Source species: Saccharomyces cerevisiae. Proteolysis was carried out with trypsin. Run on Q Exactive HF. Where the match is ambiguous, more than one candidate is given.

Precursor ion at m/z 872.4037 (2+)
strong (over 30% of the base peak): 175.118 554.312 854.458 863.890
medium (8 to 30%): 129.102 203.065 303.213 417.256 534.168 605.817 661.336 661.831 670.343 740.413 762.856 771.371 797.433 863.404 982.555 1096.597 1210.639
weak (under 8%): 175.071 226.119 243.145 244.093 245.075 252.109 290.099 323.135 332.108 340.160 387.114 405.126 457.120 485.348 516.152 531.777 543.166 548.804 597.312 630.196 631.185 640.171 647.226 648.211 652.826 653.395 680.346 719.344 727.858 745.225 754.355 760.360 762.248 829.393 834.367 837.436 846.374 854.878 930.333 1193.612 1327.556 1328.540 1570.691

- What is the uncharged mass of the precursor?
  The m/z less the proton mass (1.00728), all multiplied by 2, is 1742.793 Da.

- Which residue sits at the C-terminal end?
  Arginine, R.

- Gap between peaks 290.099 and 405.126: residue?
  Between the peaks lies a gap of 115.027, matching aspartate (D), for which the residue mass is 115.027.

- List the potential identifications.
  SDSDENNKGGSVHNKR (0.99)

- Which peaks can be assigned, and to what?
  y8 = 854.458, p-NH3^2+ = 863.890, y1 = 175.118, y4 = 554.312, y14^2+ = 771.371, y7 = 797.433, y3 = 417.256, y9 = 982.555, y12^2+ = 670.343, y10 = 1096.597, y14-NH3^2+ = 762.856, y12-NH3^2+ = 661.831, p-H2O^2+ = 863.404, b2 = 203.065, y11^2+ = 605.817, y11 = 1210.639, y2 = 303.213, y12-H2O^2+ = 661.336, y6 = 740.413, b5 = 534.168, b4-H2O = 387.114, b4 = 405.126, y10^2+ = 548.804, y11-NH3 = 1193.612, y5 = 653.395, y8-NH3 = 837.436, y13^2+ = 727.858, internal NK = 243.145, y11-NH3^2+ = 597.312, a2 = 175.071, b5-H2O = 516.152, b9-NH3 = 930.333, y13-NH3^2+ = 719.344, internal SDE = 332.108, b7 = 762.248, b6 = 648.211, b6-H2O = 630.196, b7-NH3 = 745.225, internal DE = 245.075, b6-NH3 = 631.185, b3 = 290.099, internal HN = 252.109, internal EN = 244.093, b13 = 1327.556

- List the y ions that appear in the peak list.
  y1, y2, y3, y4, y5, y6, y7, y8, y9, y10, y11, y12, y13 and y14.